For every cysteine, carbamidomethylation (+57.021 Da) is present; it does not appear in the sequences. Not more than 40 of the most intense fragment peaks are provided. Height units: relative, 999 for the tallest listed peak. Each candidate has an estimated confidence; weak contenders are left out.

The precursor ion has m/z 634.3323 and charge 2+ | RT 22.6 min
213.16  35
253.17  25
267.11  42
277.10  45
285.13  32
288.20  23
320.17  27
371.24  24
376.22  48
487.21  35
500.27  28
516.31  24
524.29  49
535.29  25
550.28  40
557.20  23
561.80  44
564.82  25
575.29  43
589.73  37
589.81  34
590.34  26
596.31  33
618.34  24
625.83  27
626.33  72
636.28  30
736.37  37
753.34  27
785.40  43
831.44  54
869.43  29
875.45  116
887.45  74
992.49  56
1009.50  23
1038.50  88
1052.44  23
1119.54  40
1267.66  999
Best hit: TKYETELN(+0.98)LR
Assignment confidence: 0.50
Also possible: something else (0.50)
Fragment assignments: 288.20 = y2 | 516.31 = y4 | 575.29 = y9-17^2+ | 625.83 = precursor-17^2+ | 875.45 = y7 | 1038.50 = y8 | 1267.66 = precursor

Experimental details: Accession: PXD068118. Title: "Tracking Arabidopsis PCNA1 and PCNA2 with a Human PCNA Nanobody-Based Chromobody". The biological source of the sample is Arabidopsis thaliana. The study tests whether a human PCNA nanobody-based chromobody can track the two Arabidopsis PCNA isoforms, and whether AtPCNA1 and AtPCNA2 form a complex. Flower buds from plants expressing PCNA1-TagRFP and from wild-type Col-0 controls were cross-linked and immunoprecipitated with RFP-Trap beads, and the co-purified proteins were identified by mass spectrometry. Conditions of this sample: material: flower buds; genotype: pPCNA1-PCNA1-TagRFP expressing; treatment: pull-down with RFP-Trap; extract: formaldehyde cross-linked RFP-Trap immunoprecipitate. The digestion used trypsin. The instrument used was timsTOF Pro 2.